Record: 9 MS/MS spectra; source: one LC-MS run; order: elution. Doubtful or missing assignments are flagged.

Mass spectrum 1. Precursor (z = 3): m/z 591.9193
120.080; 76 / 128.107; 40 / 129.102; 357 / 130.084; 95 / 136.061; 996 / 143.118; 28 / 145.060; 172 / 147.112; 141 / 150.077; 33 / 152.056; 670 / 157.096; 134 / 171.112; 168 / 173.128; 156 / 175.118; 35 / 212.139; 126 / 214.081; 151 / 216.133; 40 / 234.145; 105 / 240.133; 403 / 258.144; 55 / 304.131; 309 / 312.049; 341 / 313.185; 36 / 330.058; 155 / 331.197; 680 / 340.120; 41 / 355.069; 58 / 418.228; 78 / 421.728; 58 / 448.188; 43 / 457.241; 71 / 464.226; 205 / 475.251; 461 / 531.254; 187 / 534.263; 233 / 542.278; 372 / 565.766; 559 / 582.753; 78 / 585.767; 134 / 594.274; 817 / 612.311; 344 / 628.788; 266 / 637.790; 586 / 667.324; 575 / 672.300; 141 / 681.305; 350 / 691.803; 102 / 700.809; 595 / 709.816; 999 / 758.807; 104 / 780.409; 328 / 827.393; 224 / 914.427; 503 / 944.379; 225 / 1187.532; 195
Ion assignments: 147.112 -> y1 +K, 234.145 -> y2 +S, 331.197 -> y3 +P, 418.228 -> y4 +S, 475.251 -> y5 +G, 612.311 -> y6 +H, 827.393 -> y8 +SQ, 914.427 -> y9 +S, 531.254 -> y10^2 +F, 758.807 -> y15^2, 145.060 -> b2 +GS, 258.144 -> b3 +L, 129.102 -> y1-H2O, 130.084 -> y1-NH3, 216.133 -> y2-H2O, 313.185 -> y3-H2O, 157.096 -> y3-H2O^2, 457.241 -> y5-H2O, 565.766 -> y11-H3PO4^2, 1187.532 -> y12-H3PO4, 594.274 -> y12-H3PO4^2, 637.790 -> y13-H3PO4^2, 681.305 -> y14-H3PO4^2, 709.816 -> y15-H3PO4^2, 240.133 -> b3-H2O, 143.118 -> internal LG-CO, 171.112 -> internal LG, 120.080 -> F immonium
Leading candidate: GSLGSSGS[+79.9663]FSSQHGSPSK [secure, 99%]
Matched intensity: 55%
Protein: Nck-associated protein 5 (NCKAP5, O14513)
Measured neutral mass: 1772.736 Da

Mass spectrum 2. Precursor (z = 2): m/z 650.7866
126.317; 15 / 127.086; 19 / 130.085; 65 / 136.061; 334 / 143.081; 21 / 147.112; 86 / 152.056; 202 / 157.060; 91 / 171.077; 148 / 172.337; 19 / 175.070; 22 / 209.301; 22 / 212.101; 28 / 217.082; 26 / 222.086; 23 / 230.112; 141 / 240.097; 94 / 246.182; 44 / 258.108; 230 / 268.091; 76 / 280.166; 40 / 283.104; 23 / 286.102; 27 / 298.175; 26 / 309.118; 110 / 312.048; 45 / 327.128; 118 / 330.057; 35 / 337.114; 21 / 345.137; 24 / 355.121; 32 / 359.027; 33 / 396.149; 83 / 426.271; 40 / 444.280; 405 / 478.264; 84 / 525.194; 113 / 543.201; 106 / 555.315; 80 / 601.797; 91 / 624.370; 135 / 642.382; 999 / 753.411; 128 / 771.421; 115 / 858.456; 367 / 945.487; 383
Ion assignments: 147.112 -> y1 +K, 246.182 -> y2 +V, 444.280 -> y4 +PT, 642.382 -> y6 +PT, 771.421 -> y7 +E, 858.456 -> y8 +S, 945.487 -> y9 +S, 130.085 -> y1-NH3, 426.271 -> y4-H2O, 624.370 -> y6-H2O, 753.411 -> y7-H2O, 157.060 -> b2-H3PO4, 258.108 -> b3-H3PO4, 345.137 -> b4-H3PO4, 601.797 -> precursor-H3PO4^2, 175.070 -> internal SS, 217.082 -> internal SE, 280.166 -> internal PTV-H2O, 298.175 -> internal PTV
Leading candidate: S[+79.9663]STSSEPTPTVK [uncertain, 50%]; SS[+79.9663]TSSEPTPTVK [uncertain, 45%]
The fragments leave the site open.
Protein: Cytospin-A (SPECC1L, Q69YQ0)
Measured neutral mass: 1299.559 Da

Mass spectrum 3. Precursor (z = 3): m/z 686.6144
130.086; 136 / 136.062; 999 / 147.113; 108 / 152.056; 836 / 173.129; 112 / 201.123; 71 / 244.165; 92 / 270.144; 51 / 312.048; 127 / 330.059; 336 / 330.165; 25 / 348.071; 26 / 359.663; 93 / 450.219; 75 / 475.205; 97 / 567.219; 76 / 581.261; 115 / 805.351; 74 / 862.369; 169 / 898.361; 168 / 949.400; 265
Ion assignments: 147.113 -> y1 +K, 450.219 -> y4 +SSE, 581.261 -> y5 +M, 359.663 -> y6^2 +H, 805.351 -> y7 +S, 862.369 -> y8 +G, 949.400 -> y9 +S, 475.205 -> y9^2, 201.123 -> b2 +LS, 130.086 -> y1-NH3, 270.144 -> b3-H3PO4, 173.129 -> a2
Leading candidate: LSS[+79.9663]AHSMSDLSGSHMSSEK [outside chance, 35%]; LSSAHSMS[+79.9663]DLSGSHMSSEK [outside chance, 30%]; LSSAHS[+79.9663]MSDLSGSHMSSEK [outside chance, 30%]
The fragments leave the site open.
Protein: Rab11 family-interacting protein 2 (RAB11FIP2, Q7L804)
Measured neutral mass: 2056.821 Da

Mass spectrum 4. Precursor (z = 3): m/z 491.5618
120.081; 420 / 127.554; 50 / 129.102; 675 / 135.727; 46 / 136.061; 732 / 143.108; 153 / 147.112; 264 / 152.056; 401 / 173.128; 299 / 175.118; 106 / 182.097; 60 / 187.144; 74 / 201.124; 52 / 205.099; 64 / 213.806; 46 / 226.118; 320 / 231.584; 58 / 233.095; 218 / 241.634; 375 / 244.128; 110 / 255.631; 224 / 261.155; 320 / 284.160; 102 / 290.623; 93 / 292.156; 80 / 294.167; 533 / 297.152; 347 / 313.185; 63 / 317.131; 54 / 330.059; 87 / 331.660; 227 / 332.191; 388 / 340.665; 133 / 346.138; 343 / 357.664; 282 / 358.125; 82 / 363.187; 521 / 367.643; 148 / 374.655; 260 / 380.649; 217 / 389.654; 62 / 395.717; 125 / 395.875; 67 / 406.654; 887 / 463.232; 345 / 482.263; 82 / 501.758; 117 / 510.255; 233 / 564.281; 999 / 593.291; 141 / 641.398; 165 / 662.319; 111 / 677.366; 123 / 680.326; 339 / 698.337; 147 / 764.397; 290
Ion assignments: 147.112 -> y1 +K, 261.155 -> y2 +N, 332.191 -> y3 +A, 463.232 -> y4 +M, 564.281 -> y5 +T, 677.366 -> y6 +L, 764.397 -> y7 +S, 294.167 -> b2 +RH, 129.102 -> y1-H2O, 244.128 -> y2-NH3, 363.187 -> b3-H3PO4, 182.097 -> b3-H3PO4^2, 510.255 -> b4-H3PO4, 255.631 -> b4-H3PO4^2, 346.138 -> b5-H2O^2, 698.337 -> b6-H3PO4, 389.654 -> b6-H2O^2, 173.128 -> internal SL-CO, 201.124 -> internal SL, 205.099 -> internal TM-CO, 233.095 -> internal TM, 120.081 -> F immonium
Leading candidate: RHS[+79.9663]FTSLTMANK [secure, 99%]
Matched intensity: 50%
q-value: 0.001
Protein: E3 ubiquitin-protein ligase SH3RF1 (SH3RF1, Q7Z6J0)
Measured neutral mass: 1471.664 Da

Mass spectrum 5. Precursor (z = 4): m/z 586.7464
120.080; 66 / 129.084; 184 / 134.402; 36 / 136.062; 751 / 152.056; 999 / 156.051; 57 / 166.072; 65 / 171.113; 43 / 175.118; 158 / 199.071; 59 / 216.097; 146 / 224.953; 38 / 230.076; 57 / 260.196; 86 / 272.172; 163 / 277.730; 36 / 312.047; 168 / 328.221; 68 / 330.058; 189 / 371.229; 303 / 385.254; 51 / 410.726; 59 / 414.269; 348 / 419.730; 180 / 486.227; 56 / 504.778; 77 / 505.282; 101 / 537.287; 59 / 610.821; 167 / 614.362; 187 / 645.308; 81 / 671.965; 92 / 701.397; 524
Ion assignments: 175.118 -> y1 +R, 272.172 -> y2 +P, 385.254 -> y3 +I, 614.362 -> y5 +TQ, 701.397 -> y6 +S, 419.730 -> y7^2 +H, 504.778 -> y9^2 +LG, 610.821 -> y11^2 +PD, 216.097 -> b2 +TN, 410.726 -> y7-H2O^2, 199.071 -> b2-NH3
Leading candidate: TNSS[+79.9663]DSERS[+79.9663]PDLGHSTQIPR [outside chance, 25%]; TNS[+79.9663]SDSERS[+79.9663]PDLGHSTQIPR [outside chance, 25%]; TNSSDS[+79.9663]ERS[+79.9663]PDLGHSTQIPR [outside chance, 20%]; TNS[+79.9663]S[+79.9663]DSERSPDLGHSTQIPR [outside chance, 5%]
The fragments leave the site open.
Measured neutral mass: 2342.956 Da

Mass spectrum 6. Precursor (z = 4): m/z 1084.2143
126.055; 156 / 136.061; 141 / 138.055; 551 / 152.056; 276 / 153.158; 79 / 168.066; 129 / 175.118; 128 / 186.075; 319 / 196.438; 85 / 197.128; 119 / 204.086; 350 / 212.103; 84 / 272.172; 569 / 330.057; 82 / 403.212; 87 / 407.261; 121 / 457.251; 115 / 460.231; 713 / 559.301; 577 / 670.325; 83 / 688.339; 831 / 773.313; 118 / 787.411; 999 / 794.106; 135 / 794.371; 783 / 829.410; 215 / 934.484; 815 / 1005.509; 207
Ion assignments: no assignments
Leading candidate: unassigned
Measured neutral mass: 4332.828 Da

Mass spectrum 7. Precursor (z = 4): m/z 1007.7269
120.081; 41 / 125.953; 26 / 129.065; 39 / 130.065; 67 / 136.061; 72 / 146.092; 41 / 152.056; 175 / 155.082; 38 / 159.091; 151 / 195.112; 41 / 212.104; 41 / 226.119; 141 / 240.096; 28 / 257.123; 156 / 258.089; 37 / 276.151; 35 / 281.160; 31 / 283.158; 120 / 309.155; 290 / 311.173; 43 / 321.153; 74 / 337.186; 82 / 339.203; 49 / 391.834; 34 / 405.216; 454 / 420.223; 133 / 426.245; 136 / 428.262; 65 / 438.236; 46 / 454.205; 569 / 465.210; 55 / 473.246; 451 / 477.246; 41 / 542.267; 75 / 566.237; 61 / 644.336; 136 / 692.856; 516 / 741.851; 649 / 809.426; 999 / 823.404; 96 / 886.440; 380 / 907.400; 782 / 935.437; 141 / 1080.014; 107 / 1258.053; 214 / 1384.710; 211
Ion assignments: 473.246 -> y5, 907.400 -> y9, 454.205 -> y9^2, 935.437 -> y18^2, 257.123 -> b2 +QQ, 1080.014 -> b22^2, 542.267 -> y6-H3PO4, 809.426 -> y9-H3PO4, 405.216 -> y9-H3PO4^2, 886.440 -> y18-H3PO4^2, 240.096 -> b2-NH3, 465.210 -> b4-NH3, 129.065 -> internal GA, 155.082 -> internal PG, 195.112 -> internal PP, 212.104 -> internal PN, 226.119 -> internal QP, 258.089 -> internal PC[+57.0215], 309.155 -> internal PPN, 339.203 -> internal PQL, 477.246 -> internal PPNPA, 566.237 -> internal PC[+57.0215]PPN, 159.091 -> W immonium
Leading candidate: QQPQLPRPPTTGGSEGAGAAPC[+57.0215]PPNPANSWVPGLS[+79.9663]PGGSR [uncertain, 60%]
Measured neutral mass: 4026.878 Da

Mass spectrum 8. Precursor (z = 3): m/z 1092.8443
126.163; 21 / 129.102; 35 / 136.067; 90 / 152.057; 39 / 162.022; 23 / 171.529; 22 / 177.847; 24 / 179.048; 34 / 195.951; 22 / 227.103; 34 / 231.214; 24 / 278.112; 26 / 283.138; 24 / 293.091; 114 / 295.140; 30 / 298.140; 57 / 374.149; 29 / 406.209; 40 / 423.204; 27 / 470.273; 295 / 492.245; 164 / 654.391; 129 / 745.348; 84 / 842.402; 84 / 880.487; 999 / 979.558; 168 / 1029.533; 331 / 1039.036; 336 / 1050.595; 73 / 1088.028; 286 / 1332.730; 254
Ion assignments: 470.273 -> y4, 654.391 -> y6 +AI, 880.487 -> y8 +PE, 979.558 -> y9 +V, 1050.595 -> y10 +A, 1332.730 -> y13 +PNA, 842.402 -> y16^2 +PSS[+79.9663], 1088.028 -> y21^2, 374.149 -> b3 +NC[+57.0215]V, 1039.036 -> y21-H3PO4^2, 227.103 -> internal PE, 283.138 -> internal PNA, 298.140 -> internal PEA, 492.245 -> internal PPAPE
Leading candidate: NC[+57.0215]VGSSLPEASPPAPEPSS[+79.9663]PNAAVPEAIPTPR [favoured, 75%]; NC[+57.0215]VGSSLPEASPPAPEPS[+79.9663]SPNAAVPEAIPTPR [outside chance, 15%]
The fragments leave the site open.
Protein: SCAN domain-containing protein 1 (SCAND1, P57086)
Measured neutral mass: 3275.511 Da

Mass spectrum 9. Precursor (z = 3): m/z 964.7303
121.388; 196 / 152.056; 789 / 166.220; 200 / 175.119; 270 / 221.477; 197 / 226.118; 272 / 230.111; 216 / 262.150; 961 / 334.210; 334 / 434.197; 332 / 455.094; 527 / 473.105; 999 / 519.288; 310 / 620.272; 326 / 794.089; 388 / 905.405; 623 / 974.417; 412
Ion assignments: 175.119 -> y1 +R, 262.150 -> y2 +S, 434.197 -> y4 +GD, 620.272 -> y5 +W, 905.405 -> y8 +PTS, 230.111 -> b2 +TQ, 974.417 -> y9-H3PO4, 226.118 -> internal PQ
Leading candidate: TQT[+79.9663]PQLHFLDTDDEVS[+79.9663]PTSWGDSR [favoured, 80%]; TQTPQLHFLDT[+79.9663]DDEVS[+79.9663]PTSWGDSR [outside chance, 5%]
The fragments leave the site open.
Protein: Telomerase-binding protein EST1A (SMG6, Q86US8)
Measured neutral mass: 2891.169 Da

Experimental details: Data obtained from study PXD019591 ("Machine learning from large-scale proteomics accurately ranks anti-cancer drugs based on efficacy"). Sample: Homo sapiens. Urea lysis, trypsin digestion, Oasis HLB desalting, TiO2 phosphopeptide enrichment; LC-MS/MS on Dionex UltiMate 3000 with Q Exactive Plus, 60 min gradient, data-dependent HCD acquisition. Conditions of this sample: material: cancer cell line. The peptides result from digestion with trypsin. Spectra were acquired on Q Exactive Plus.